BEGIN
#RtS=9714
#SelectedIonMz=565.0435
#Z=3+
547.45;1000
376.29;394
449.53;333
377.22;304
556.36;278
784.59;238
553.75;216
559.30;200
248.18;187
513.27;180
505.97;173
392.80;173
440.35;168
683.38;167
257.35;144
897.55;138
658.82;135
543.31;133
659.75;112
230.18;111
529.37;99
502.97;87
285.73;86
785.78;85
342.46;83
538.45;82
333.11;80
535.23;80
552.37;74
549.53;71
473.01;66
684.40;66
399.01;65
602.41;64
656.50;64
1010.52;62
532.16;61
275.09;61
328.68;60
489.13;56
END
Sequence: [TMT6plex]-VTLLQLLLGHK[TMT6plex]
How sure: confident, 99%
Not ruled out: -
Formula: C74[13C]8H143N17[15N]2O18 | Precursor error: +1.1 ppm | Explained intensity: 49% | Protein: Nuclear receptor-interacting protein 1 (NRIP1, P48552) | Taxon: Homo sapiens
Fragment ions: 257.35 (y2(2+)) | 285.73 (y3(2+)) | 328.68 (b4(2+)) | 342.46 (y4(2+)) | 376.29 (y1) | 392.80 (b5(2+)) | 399.01 (y5(2+)) | 440.35 (b6-H2O(2+)) | 449.53 (b6(2+)) | 505.97 (b7(2+)) | 513.27 (y2) | 543.31 (b3) | 552.37 (y3-H2O) | 559.30 (precursor-H2O(3+)) | 656.50 (b4) | 683.38 (y4) | 684.40 (y4 13C) | 784.59 (b5) | 785.78 (b5 13C) | 897.55 (b6) | 1010.52 (b7)

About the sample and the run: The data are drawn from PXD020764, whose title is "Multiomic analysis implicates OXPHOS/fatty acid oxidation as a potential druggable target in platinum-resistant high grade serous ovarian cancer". organism=Homo sapiens. The sample: material: cells; health: high grade serous ovarian cancer; extract: acetyl-lysine peptide enrichment (acetylome); multiplexed conditions: cell line pairs (platinum-sensitive and resistant), carboplatin 8 h, 24 h or vehicle, plus bridge channel. Proteolytic enzyme: trypsin. Instrument: Orbitrap Fusion; fragmentation: CID. Fragment masses are of low resolution, good to about 0.5 m/z.